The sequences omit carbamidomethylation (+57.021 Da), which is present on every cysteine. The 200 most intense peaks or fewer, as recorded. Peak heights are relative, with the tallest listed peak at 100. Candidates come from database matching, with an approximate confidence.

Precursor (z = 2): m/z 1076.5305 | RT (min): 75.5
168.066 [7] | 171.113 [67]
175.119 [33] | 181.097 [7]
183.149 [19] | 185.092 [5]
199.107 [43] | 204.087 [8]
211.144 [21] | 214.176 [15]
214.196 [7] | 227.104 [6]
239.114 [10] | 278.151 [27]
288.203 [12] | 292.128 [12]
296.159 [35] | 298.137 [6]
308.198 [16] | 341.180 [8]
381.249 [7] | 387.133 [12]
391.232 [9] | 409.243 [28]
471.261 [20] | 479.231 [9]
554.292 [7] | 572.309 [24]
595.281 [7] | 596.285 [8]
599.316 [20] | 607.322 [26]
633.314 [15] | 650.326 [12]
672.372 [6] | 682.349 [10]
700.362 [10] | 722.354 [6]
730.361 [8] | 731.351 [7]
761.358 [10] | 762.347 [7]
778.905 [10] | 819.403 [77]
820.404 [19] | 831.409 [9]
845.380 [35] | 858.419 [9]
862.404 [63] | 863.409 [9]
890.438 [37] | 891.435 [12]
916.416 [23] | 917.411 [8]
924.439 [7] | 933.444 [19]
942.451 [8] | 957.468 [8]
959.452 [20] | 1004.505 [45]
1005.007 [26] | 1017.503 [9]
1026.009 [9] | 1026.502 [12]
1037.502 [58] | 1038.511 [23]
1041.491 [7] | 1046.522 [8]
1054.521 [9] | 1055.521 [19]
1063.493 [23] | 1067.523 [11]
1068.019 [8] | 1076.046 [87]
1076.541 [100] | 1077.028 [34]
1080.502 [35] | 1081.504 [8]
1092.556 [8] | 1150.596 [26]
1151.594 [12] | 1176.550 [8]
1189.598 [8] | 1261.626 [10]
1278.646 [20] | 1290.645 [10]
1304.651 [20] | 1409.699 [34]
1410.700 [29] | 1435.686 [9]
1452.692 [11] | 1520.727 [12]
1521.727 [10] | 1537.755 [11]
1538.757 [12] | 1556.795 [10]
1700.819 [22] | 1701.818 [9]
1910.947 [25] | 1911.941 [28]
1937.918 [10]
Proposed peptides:
1) TPPLYQMQIFAPDK[Carbamyl]CTAK, probability 0.85
Mods: carbamylation on K14 | Elemental formula: C96H150N24O28S2 | Share of listed intensity explained: 42% | Cleavages seen: 13 of 17 | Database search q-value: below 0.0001 | Source protein: 60S ribosomal protein L18a (DPMN_117837, A0A9D4GGG1) | Protein positions: 24-41 | Neutral mass: 2151.046 Da
Ions assigned:
479.23 → y4
650.33 → y5 +K[Carbamyl]
862.40 → y7 +PD
933.44 → y8 +A
1080.50 → y9 +F
1452.69 → y12 +MQI
1026.01 → y17^2
199.11 → b2 +TP
296.16 → b3 +P
409.24 → b4 +L
572.31 → b5 +Y
700.36 → b6 +Q
831.41 → b7 +M
959.45 → b8 +Q
1290.65 → b11 +IFA
845.38 → y7-NH3
916.42 → y8-NH3
1063.49 → y9-NH3
1176.55 → y10-NH3
1435.69 → y12-NH3
1017.50 → y17-NH3^2
181.10 → b2-H2O
278.15 → b3-H2O
391.23 → b4-H2O
554.29 → b5-H2O
682.35 → b6-H2O
1054.52 → b9-H2O
1055.52 → b9-NH3
171.11 → a2
381.25 → a4
672.37 → a6
1067.52 → precursor-H2O^2
183.15 → internal PL-CO
211.14 → internal PL
292.13 → internal YQ
308.20 → internal PPL
471.26 → internal PPLY
599.32 → internal PPLYQ
730.36 → internal PPLYQM
761.36 → internal PLYQMQ
863.41 → y7+i
1026.50 → y17^2+i
1068.02 → precursor-H2O^2+i
1081.50 → y9+i

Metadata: Sample organism: Dreissena polymorpha. Proteins were cut into peptides with trypsin. Data acquired on Q Exactive HF.